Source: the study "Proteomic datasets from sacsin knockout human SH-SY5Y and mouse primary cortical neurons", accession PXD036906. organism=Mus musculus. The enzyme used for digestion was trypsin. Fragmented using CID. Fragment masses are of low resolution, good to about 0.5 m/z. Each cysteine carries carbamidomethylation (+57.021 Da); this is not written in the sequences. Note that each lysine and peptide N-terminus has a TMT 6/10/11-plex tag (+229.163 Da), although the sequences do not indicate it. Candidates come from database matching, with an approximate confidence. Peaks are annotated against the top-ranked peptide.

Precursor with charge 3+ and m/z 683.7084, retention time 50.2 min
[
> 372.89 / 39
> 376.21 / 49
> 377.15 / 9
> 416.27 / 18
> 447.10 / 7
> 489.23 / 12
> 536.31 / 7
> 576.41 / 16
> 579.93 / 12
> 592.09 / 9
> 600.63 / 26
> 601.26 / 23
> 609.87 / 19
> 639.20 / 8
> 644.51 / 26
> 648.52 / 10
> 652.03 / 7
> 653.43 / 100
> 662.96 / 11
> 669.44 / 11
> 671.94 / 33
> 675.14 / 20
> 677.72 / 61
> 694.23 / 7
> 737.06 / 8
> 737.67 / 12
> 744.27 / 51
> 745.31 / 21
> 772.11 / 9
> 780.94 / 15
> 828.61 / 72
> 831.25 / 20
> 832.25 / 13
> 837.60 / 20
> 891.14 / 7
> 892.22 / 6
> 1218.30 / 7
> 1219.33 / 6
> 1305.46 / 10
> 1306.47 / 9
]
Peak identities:
m/z 376.21: y1 +K
m/z 489.23: y2 +L
m/z 576.41: y3 +S
m/z 744.27: y5 +PA
m/z 372.89: y5 2+
m/z 831.25: y6 +S
m/z 416.27: y6 2+
m/z 579.93: y9 2+ +PTE
m/z 891.14: b7
m/z 1218.30: b10 +PTE
m/z 609.87: b10 2+
m/z 1305.46: b11 +S
m/z 653.43: b11 2+
m/z 737.67: b13 2+ +PA
m/z 780.94: b14 2+ +S
m/z 837.60: b15 2+ +L
m/z 536.31: b9-H2O 2+
m/z 600.63: b10-H2O 2+
m/z 828.61: b15-H2O 2+
m/z 677.72: prec-H2O 3+
m/z 377.15: y1 M+1
m/z 745.31: y5 M+1
m/z 832.25: y6 M+1
m/z 1219.33: b10 M+1
m/z 1306.47: b11 M+1
Candidate peptides:
- STSIDTGPTESPASLK - 90%
Theoretical neutral mass: 2048.1043 Da
Share of listed intensity explained: 76%
Bond coverage: 6 of 15
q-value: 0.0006
Protein match: Intersectin-1 (Itsn1, Q9Z0R4)
Protein positions: 969-984
Neutral mass: 2048.103 Da
Residues the ladder does not order: S1-G7, P8-E10, P12-A13